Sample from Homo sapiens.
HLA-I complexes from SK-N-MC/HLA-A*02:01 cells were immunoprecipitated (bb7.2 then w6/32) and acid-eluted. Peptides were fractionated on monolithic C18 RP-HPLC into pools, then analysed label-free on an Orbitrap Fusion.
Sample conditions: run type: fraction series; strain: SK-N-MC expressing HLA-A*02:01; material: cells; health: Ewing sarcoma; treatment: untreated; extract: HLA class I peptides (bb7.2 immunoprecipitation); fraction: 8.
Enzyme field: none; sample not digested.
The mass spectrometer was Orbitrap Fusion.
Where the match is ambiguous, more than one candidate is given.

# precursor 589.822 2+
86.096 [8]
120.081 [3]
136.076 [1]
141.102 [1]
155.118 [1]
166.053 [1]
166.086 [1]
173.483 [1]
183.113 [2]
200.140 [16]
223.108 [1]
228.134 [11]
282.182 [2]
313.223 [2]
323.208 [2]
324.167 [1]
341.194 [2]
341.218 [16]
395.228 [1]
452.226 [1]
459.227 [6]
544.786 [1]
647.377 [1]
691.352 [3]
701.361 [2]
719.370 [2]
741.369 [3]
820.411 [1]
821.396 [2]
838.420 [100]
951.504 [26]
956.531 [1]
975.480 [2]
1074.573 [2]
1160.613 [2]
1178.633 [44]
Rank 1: NLLPSRQFGF (firm, 99%)
PTMs: none
Explained intensity: 87%
Backbone bonds with an ion: 5 of 9
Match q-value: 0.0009
Protein match: Small ribosomal subunit protein uS8 (RPS15A, P62244)
Species: Homo sapiens
Residues the ladder does not order: N1-L2, S5-F8
Peak identities:
ion	m/z
y(7)	838.420
precursor	1178.633
y(8)	951.504
b(3)	341.218
a(2)	200.140
b(2)	228.134
imm. L/I	86.096
y(6)	741.369
imm. F	120.081
a(3)	313.223
internal-PSR	341.194
y(7)-NH3	821.396
b(3)-H2O	323.208
y(1)	166.086
y(7)-H2O	820.411
y(2)	223.108
b(8)	956.531